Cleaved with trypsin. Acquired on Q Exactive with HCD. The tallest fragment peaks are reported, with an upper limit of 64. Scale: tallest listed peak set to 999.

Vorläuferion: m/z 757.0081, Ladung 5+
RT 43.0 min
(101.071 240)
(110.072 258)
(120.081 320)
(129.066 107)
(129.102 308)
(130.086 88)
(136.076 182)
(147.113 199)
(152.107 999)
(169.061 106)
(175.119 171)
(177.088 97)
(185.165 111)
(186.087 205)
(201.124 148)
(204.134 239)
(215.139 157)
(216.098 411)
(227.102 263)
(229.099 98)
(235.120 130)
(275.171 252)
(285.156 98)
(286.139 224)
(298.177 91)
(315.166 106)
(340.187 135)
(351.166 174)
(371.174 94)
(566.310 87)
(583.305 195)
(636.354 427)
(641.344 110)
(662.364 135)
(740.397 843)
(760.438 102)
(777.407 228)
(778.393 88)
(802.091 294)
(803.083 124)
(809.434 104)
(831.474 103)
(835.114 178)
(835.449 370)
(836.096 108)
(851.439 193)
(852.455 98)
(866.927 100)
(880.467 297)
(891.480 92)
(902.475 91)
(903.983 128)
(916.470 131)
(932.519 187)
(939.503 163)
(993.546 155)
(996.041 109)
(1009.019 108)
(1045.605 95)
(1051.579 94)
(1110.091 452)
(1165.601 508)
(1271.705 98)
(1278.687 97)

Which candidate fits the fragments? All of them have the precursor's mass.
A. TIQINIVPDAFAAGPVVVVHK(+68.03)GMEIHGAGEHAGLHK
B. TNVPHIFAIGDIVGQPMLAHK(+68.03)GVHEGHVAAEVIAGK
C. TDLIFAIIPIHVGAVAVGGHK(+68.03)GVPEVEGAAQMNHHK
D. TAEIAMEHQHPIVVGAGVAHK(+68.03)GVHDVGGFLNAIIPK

B

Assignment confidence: high
Ions assigned: 101.071: Imm-Q; 110.072: Imm-H; 120.081: Imm-F; 129.066: internal AG; 129.102: y(1)-H2O; 130.086: y(1)-NH3; 147.113: y(1); 186.087: internal GQ; 204.134: y(2); 216.098: b(2); 229.099: internal PM; 235.120: internal PH; 275.171: y(3); 285.156: internal VGQ; 286.139: internal IGD; 315.166: b(3); 566.310: internal PHIFA; 583.305: b(11) 2+; 662.364: b(6); 740.397: y(21) 3+; 802.091: y(23) 3+; 809.434: b(7); 835.114: y(24) 3+; 835.449: y(16) 2+; 880.467: b(8); 903.983: y(17) 2+; 939.503: y(18) 2+; 993.546: b(9); 996.041: y(19) 2+; 1110.091: y(21) 2+; 1165.601: b(11); 1278.687: b(12)